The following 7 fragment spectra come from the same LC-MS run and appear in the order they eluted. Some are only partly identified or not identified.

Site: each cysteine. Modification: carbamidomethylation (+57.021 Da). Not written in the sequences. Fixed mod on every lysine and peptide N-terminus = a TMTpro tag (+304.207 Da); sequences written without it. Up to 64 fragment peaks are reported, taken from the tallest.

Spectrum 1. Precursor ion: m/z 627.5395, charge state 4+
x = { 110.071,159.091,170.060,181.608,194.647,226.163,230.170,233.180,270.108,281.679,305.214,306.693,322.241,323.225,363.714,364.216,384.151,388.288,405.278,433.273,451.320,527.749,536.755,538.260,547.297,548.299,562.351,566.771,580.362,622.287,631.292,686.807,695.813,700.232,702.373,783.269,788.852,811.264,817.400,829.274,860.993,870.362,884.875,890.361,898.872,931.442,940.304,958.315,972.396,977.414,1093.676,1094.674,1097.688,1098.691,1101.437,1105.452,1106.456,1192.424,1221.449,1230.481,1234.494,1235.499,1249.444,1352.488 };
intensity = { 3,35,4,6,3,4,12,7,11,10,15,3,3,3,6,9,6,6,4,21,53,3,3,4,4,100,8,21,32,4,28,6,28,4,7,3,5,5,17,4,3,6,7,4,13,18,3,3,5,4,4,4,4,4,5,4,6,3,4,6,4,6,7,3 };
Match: unidentified

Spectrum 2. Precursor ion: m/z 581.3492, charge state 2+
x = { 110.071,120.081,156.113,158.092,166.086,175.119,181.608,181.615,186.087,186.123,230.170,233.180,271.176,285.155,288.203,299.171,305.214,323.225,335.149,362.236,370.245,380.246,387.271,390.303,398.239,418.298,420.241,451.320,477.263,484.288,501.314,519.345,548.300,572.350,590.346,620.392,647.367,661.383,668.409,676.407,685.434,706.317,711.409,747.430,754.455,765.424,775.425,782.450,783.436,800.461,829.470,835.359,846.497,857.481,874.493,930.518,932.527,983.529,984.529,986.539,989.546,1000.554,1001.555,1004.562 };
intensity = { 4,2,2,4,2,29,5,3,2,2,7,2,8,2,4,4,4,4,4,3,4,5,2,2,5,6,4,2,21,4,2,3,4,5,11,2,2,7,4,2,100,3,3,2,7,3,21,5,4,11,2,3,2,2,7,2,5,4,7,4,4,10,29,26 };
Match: GN[Deamidated]LANVIR, 0.99
Calculated monoisotopic mass: 1160.6838 Da
Backbone bonds with an ion: 7 of 7
Fragment assignments: 175.12 (y1), 288.20 (y2), 387.27 (y3), 501.31 (y4), 572.35 (y5), 685.43 (y6), 800.46 (y7), 362.24 (b1), 477.26 (b2), 590.35 (b3), 661.38 (b4), 775.43 (b5), 874.49 (b6), 158.09 (y1-NH3), 271.18 (y2-NH3), 370.25 (y3-NH3), 484.29 (y4-NH3), 668.41 (y6-NH3), 783.44 (y7-NH3), 747.43 (a5), 846.50 (a6), 186.09 (int. AN), 285.16 (int. ANV), 299.17 (int. LAN), 398.24 (int. LANV), 305.21 (cleaved tag)

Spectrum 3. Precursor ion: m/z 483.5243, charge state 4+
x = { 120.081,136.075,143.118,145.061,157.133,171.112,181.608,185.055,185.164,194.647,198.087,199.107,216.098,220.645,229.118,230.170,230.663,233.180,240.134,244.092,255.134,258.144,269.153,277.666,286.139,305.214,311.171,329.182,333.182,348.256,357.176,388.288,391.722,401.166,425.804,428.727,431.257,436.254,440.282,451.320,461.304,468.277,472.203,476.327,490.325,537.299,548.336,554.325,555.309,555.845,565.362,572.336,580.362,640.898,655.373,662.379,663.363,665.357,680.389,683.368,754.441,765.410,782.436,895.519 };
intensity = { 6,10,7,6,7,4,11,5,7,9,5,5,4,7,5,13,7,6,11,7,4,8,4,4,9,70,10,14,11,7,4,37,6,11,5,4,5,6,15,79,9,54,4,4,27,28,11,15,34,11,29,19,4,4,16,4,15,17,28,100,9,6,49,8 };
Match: YSQVLAN[Deamidated]GLDNK, 0.90
Calculated monoisotopic mass: 1930.0657 Da
Backbone bonds with an ion: 8 of 11
Fragment assignments: 451.32 (y1), 565.36 (y2), 680.39 (y3), 468.28 (b1), 555.31 (b2), 683.37 (b3), 782.44 (b4), 895.52 (b5), 548.34 (y2-NH3), 662.38 (y3-H2O), 663.36 (y3-NH3), 537.30 (b2-H2O), 665.36 (b3-H2O), 765.41 (b4-NH3), 440.28 (a1), 655.37 (a3), 754.44 (a4), 143.12 (int. GL-CO), 171.11 (int. GL), 198.09 (int. SQ-H2O), 216.10 (int. SQ), 229.12 (int. LD), 244.09 (int. AN[Deamidated]G), 286.14 (int. N[Deamidated]GL), 357.18 (int. LAN[Deamidated]G), 401.17 (int. N[Deamidated]GLD), 136.08 (immonium Y), 305.21 (cleaved tag)

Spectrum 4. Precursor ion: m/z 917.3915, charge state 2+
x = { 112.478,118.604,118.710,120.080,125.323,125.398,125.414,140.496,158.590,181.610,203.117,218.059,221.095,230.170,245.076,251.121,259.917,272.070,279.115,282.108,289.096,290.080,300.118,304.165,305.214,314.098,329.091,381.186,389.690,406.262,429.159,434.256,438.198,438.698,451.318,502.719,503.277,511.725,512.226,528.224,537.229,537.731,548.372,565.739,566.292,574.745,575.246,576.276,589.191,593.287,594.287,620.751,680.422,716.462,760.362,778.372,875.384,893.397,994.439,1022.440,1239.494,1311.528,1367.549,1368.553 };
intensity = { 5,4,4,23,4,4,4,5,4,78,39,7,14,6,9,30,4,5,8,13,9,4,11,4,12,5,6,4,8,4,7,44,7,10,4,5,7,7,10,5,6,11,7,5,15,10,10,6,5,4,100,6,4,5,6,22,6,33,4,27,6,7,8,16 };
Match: ECPSDECGAGVFMA, 0.99
Calculated monoisotopic mass: 1832.7704 Da
Backbone bonds with an ion: 8 of 13
Specificity: one end was not made by the enzyme
Fragment assignments: 221.10 (y2), 434.26 (b1), 594.29 (b2), 778.37 (b4), 893.40 (b5), 1022.44 (b6), 1239.49 (b8), 1367.55 (b10), 576.28 (b2-H2O), 760.36 (b4-H2O), 875.38 (b5-H2O), 406.26 (a1), 566.29 (a2), 994.44 (a6), 218.06 (int. CG), 245.08 (int. DE), 251.12 (int. FM-CO), 272.07 (int. EC-H2O), 279.12 (int. FM), 282.11 (int. PSD-H2O), 289.10 (int. CGA), 290.08 (int. EC), 300.12 (int. PSD), 304.17 (int. GVF), 429.16 (int. PSDE), 589.19 (int. PSDEC), 120.08 (immonium F), 305.21 (cleaved tag)

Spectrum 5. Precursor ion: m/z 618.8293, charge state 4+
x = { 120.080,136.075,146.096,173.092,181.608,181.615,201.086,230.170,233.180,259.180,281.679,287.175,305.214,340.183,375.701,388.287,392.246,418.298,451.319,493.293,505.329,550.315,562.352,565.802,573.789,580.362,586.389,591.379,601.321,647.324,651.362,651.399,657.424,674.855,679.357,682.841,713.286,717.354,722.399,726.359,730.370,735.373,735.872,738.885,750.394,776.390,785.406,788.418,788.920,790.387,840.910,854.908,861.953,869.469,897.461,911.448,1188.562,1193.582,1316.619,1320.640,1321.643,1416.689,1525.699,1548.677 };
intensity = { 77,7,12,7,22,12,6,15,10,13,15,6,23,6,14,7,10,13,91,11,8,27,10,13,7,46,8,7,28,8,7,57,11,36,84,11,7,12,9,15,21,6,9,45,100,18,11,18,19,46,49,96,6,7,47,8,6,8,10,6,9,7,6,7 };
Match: STGEAFVQFASQEIAEK + a sodium ion in place of a proton (+21.982 Da) (site open), 0.90
Fragment assignments: 451.32 (y1), 580.36 (y2), 651.40 (y3), 565.80 (y7^2), 601.32 (y8^2), 674.86 (y9^2), 738.89 (y10^2), 788.42 (y11^2), 861.95 (y12^2), 392.25 (b1), 493.29 (b2), 550.32 (b3), 679.36 (b4), 750.39 (b5), 897.46 (b6), 562.35 (y2-H2O), 281.68 (y2-H2O^2), 730.37 (y10-NH3^2), 651.36 (a4), 722.40 (a5), 869.47 (a6), 173.09 (int. EA-CO), 201.09 (int. EA), 120.08 (immonium F), 305.21 (cleaved tag), 788.92 (y11^2 isotope)

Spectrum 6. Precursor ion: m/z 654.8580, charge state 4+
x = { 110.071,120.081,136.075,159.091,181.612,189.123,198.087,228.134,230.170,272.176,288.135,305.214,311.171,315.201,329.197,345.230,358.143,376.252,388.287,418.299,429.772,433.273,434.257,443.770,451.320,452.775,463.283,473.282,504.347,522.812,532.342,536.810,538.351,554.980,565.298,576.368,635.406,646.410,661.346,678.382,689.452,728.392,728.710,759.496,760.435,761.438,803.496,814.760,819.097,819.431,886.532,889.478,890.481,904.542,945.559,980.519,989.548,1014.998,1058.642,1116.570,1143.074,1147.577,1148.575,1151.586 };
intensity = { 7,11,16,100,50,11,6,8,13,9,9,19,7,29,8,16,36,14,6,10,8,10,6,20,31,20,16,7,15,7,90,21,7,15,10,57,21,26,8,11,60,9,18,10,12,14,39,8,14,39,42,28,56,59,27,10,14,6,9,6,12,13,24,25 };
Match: EMLFEGGPRPWILEPSK with a sodium ion in place of a proton (+21.982 Da) (unlocalised), 0.65; or another sequence or form, 0.35
Fragment assignments: 451.32 (y1), 538.35 (y2), 635.41 (y3), 554.98 (y12^3), 728.39 (y16^3), 434.26 (b1), 565.30 (b2), 678.38 (b3), 661.35 (b9^2), 1147.58 (b8-H2O), 120.08 (immonium F), 159.09 (immonium W), 305.21 (cleaved tag)

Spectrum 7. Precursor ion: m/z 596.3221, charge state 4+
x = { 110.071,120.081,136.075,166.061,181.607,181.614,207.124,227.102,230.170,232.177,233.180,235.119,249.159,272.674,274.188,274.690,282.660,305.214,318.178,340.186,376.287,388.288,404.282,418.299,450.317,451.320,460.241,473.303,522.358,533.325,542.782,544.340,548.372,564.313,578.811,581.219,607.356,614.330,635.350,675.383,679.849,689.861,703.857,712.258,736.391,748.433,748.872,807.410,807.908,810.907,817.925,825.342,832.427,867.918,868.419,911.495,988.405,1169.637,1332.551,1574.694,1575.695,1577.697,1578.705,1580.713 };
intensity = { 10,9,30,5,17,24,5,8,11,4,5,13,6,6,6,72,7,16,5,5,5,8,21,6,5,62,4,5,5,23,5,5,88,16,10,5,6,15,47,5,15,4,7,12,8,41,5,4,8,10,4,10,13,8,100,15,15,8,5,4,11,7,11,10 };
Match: VCALYIMAGTVDDVPK with a sodium ion in place of a proton (+21.982 Da) (unlocalised), 0.90
Fragment assignments: 451.32 (y1), 548.37 (y2), 274.69 (y2^2), 578.81 (y8^2), 614.33 (y9^2), 679.85 (y10^2), 736.39 (y11^2), 817.93 (y12^2), 404.28 (b1), 564.31 (b2), 635.35 (b3), 748.43 (b4), 911.50 (b5), 376.29 (a1), 607.36 (a3), 136.08 (immonium Y), 305.21 (cleaved tag)

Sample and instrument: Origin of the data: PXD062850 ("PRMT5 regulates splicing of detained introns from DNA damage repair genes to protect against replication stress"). The sample is from Homo sapiens. The study asks why Merkel cell carcinoma cells are sensitive to PRMT5 inhibition. Cells were treated with a PRMT5 inhibitor for 4, 8 or 12 days and profiled by multiplexed TMT proteomics, alongside CRISPR screening and transcriptome analysis of detained intron splicing. The sample: material: Merkel cell carcinoma cells. Protein cleavage by trypsin. Instrument and fragmentation method: Orbitrap Eclipse, HCD.